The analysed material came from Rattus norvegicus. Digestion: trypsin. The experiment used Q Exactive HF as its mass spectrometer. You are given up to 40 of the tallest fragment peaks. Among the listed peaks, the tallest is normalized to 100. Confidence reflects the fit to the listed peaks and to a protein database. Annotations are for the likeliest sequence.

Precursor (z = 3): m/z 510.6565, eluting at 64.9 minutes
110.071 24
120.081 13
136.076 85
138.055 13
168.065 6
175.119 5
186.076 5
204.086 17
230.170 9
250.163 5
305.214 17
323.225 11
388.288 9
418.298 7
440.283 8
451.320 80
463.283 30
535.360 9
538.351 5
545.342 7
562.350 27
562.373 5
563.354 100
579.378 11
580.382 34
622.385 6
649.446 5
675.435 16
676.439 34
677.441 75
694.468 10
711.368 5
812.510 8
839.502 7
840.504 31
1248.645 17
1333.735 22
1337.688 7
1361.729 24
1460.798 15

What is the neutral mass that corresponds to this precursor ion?
With 1.00728 as the proton mass, (m/z − 1.00728) × 3 = 1528.948 Da.

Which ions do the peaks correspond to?
136.08 [Y immonium] | 305.21 [whole tag] | 451.32 [y1+] | 463.28 [b2+] | 562.35 [b3+] | 579.38 [y2+] | 675.44 [b4+]

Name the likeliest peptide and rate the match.
#1 (tmtpro)-GTVLYLQK(tmtpro), 99%